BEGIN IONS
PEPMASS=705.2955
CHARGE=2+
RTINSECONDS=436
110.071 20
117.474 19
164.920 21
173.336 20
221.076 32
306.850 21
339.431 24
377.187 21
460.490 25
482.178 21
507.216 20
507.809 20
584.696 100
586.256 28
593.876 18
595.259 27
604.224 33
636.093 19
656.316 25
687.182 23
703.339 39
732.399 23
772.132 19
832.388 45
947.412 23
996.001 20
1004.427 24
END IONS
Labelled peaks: 221.076 y2, 586.256 b9-H2O²⁺, 595.259 b9²⁺, 703.339 b4, 832.388 b5, 947.412 b6, 1004.427 b7
Proposed peptides: {"K(tmt)DDDEDGNASD": "leaning, 70%", "(tmt)-KDDDEDGNASD": "doubtful, 10%", "none of these": "doubtful, 20%"}
The peaks do not settle the modification site.

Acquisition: Taxonomy: Danio rerio. Sample details: material: liver; extract: IMAC phosphopeptide enrichment; tmt mix: wild type and elovl6 knockout livers. The protein sample was treated with trypsin for digestion. Fragmentation: HCD; instrument: Q Exactive Plus.